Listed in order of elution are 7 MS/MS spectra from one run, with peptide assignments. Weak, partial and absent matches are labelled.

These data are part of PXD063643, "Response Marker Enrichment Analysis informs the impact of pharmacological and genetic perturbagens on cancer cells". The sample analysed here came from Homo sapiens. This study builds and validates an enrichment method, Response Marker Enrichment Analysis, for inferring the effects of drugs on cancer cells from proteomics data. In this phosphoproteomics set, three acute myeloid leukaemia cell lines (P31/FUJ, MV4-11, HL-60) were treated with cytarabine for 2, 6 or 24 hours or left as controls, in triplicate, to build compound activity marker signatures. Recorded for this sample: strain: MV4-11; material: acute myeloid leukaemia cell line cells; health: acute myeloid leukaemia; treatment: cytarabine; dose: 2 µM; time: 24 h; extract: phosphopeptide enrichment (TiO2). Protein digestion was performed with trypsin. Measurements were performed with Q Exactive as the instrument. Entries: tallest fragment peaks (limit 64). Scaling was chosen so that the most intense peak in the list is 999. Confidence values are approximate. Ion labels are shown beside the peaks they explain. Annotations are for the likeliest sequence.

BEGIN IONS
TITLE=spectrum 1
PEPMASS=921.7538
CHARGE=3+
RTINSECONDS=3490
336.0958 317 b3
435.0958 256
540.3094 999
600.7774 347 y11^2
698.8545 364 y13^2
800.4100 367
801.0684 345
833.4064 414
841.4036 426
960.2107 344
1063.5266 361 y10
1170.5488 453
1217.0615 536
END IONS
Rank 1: APS(ph)PTGPALISGAS(ph)PVHC(cam)AADGTVELK (0.30); alternatively APS(ph)PTGPALIS(ph)GASPVHC(cam)AADGTVELK (0.15); alternatively APS(ph)PT(ph)GPALISGASPVHC(cam)AADGTVELK (0.05)
The peaks do not settle the modification site.

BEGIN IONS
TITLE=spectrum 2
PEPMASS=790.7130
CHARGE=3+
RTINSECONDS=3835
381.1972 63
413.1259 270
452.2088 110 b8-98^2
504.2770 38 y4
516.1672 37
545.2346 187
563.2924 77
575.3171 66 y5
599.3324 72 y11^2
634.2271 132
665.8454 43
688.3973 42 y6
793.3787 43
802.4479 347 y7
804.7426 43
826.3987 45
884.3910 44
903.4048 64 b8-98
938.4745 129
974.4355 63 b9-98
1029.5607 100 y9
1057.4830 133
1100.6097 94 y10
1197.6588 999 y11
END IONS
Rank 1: TRT(ph)PAS(ph)INATPANINLADLTR (0.40); alternatively T(ph)RT(ph)PASINATPANINLADLTR (0.35); alternatively T(ph)RTPAS(ph)INATPANINLADLTR (0.15)
The peaks do not settle the modification site.

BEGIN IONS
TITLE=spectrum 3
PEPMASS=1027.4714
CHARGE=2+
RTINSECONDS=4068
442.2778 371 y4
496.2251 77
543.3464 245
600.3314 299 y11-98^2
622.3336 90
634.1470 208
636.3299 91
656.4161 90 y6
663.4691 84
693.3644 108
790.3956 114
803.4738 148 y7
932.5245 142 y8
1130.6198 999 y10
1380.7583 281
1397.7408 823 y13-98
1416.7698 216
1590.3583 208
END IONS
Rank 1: DSAPSTPTS(ph)PTEFLTPGLR (0.80); alternatively DSAPSTPT(ph)SPTEFLTPGLR (0.05)
The peaks do not settle the modification site.

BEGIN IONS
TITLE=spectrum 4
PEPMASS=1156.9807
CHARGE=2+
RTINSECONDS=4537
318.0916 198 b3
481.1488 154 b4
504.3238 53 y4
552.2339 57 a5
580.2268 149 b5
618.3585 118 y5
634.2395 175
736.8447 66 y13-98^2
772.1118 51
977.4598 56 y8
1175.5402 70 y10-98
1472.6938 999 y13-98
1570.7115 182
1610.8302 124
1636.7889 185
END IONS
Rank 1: DSDYVYPSLES(ph)DEDNPIFK (0.50); alternatively DSDYVYPS(ph)LESDEDNPIFK (0.40)
The peaks do not settle the modification site.

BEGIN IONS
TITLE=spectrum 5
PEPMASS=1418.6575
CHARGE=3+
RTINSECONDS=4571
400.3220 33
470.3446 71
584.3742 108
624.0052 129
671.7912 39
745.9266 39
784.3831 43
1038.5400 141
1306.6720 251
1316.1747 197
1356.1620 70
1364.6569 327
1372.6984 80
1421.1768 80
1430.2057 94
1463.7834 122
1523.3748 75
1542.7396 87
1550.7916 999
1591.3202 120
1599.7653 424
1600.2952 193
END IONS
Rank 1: unassigned

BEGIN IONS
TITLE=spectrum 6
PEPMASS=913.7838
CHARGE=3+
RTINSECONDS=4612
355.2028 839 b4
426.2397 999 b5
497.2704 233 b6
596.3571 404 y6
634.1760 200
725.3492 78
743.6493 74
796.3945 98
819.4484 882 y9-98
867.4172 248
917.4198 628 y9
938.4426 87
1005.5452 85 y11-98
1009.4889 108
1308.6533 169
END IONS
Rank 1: (ac)-AAAVAAPLAAGGEEAAATTSVPGS(ph)PGLPGR (0.60)

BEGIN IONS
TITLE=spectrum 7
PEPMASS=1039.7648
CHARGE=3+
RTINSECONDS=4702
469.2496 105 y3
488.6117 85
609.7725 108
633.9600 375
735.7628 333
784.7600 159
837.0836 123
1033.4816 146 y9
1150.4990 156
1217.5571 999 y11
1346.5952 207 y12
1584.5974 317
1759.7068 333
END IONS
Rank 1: AIGSGESET(ph)PPST(ph)PTAQEPSSSGGFEFFR (0.15); alternatively AIGSGESET(ph)PPS(ph)TPTAQEPSSSGGFEFFR (0.05); alternatively AIGSGES(ph)ETPPST(ph)PTAQEPSSSGGFEFFR (0.05); alternatively AIGS(ph)GESETPPST(ph)PTAQEPSSSGGFEFFR (0.05)
The peaks do not settle the modification site.